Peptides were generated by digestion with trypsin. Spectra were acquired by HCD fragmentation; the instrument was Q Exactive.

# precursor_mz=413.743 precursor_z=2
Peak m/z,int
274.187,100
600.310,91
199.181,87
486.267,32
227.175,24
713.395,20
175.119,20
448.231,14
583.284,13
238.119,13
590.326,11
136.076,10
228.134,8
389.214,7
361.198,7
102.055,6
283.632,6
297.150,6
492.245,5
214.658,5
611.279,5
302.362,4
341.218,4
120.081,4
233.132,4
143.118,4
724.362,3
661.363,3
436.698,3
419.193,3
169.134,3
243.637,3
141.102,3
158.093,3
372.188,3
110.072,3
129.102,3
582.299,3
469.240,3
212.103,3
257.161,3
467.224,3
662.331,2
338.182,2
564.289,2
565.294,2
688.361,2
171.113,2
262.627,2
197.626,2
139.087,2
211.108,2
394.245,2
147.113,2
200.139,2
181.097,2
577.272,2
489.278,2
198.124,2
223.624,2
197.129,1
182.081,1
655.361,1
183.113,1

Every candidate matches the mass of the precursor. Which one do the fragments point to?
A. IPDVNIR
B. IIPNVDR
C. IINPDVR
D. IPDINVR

C fits best. Per candidate, the matched b and y ions number 2 for A, 5 for B, 9 for C and 3 for D.

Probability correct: 99%
Explained peaks: 158.093 (y1-NH3), 175.119 (y1), 199.181 (a2), 200.139 (internal IN-CO), 212.103 (internal NP), 227.175 (b2), 228.134 (internal IN), 243.637 (y4(2+)), 257.161 (y2-NH3), 274.187 (y2), 341.218 (b3), 372.188 (y3-NH3), 389.214 (y3), 469.240 (y4-NH3), 486.267 (y4), 582.299 (y5-H2O), 583.284 (y5-NH3), 600.310 (y5), 713.395 (y6)